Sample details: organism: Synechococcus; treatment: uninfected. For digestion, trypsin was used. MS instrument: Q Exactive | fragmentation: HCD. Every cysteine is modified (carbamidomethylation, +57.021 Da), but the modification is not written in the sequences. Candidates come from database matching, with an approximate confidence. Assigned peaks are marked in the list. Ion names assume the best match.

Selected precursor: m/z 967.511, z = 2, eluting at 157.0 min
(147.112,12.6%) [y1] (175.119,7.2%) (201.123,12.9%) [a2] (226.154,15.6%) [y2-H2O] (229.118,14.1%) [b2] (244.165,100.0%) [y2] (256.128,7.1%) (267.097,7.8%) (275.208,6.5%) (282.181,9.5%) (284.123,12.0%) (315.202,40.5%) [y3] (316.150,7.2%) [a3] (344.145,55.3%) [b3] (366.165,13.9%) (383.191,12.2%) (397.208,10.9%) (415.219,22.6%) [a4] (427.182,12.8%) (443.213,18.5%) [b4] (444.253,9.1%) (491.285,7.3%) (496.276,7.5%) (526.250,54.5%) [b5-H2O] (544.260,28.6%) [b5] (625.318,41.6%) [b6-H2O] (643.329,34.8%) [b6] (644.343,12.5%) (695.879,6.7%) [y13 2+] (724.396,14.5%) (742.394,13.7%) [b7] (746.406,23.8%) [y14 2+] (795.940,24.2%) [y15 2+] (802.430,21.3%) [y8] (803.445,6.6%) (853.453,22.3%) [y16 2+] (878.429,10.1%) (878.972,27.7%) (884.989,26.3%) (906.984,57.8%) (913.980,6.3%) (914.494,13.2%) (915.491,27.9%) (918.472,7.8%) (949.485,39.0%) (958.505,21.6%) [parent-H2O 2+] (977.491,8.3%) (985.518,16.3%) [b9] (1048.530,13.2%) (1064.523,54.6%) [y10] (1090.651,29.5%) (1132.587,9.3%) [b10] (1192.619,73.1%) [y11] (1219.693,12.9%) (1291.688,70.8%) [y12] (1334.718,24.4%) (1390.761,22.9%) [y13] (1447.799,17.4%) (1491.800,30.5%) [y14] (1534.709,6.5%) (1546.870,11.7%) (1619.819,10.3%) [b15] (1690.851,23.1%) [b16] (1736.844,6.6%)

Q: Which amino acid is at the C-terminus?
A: K = lysine.

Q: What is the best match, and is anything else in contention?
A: {"VEDVTVVKDFGTSLEAPK": 0.99}

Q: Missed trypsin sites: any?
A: 1, C-terminal to K8.

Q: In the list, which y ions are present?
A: y1, y2, y3, y8, y10, y11, y12, y13, y14, y15 and y16.